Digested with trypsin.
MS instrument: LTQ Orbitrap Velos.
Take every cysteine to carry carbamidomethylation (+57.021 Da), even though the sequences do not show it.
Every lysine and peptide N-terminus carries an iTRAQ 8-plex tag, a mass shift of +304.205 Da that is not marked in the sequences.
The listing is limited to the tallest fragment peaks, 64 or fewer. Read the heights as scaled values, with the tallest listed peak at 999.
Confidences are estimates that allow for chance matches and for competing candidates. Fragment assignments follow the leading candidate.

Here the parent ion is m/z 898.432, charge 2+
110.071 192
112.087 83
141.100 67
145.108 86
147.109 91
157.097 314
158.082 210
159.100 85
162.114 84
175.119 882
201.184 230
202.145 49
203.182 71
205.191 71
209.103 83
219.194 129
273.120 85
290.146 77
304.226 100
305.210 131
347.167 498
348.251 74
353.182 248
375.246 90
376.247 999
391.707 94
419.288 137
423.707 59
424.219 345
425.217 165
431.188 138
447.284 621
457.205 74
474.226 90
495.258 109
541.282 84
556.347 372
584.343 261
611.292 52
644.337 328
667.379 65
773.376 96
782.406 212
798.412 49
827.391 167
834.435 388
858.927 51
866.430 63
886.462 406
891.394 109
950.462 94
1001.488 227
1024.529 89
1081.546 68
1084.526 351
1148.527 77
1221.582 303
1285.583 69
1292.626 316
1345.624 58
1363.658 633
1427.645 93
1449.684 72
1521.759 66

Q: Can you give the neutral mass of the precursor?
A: The m/z less the proton mass (1.00728), all multiplied by 2, is 1794.849 Da.

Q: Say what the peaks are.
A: 175.119 [y1] | 290.146 [y2] | 950.462 [y8] | 376.247 [b1] | 447.284 [b2] | 584.343 [b3] | 273.120 [y2-NH3] | 474.226 [y4-CH4SO] | 644.337 [y6-CH4SO] | 773.376 [y7-CH4SO] | 886.462 [y8-CH4SO] | 1001.488 [y9-CH4SO] | 1148.527 [y10-CH4SO] | 1285.583 [y11-CH4SO] | 667.379 [b4-CH4SO] | 782.406 [b5-CH4SO] | 1024.529 [b7-CH4SO] | 348.251 [a1] | 419.288 [a2] | 556.347 [a3] | 866.430 [p-CH4SO^2] | 110.071 [imm. H] | 112.087 [imm. R-NH3] | 305.210 [whole tag]

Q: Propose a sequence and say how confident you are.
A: AAHM[Oxidation]DLEGITM[Oxidation]DR, very high, 99%

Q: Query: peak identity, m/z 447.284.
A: You are looking at b2 at m/z 447.284, which corresponds to the first 2 residues (AA), charge 1+.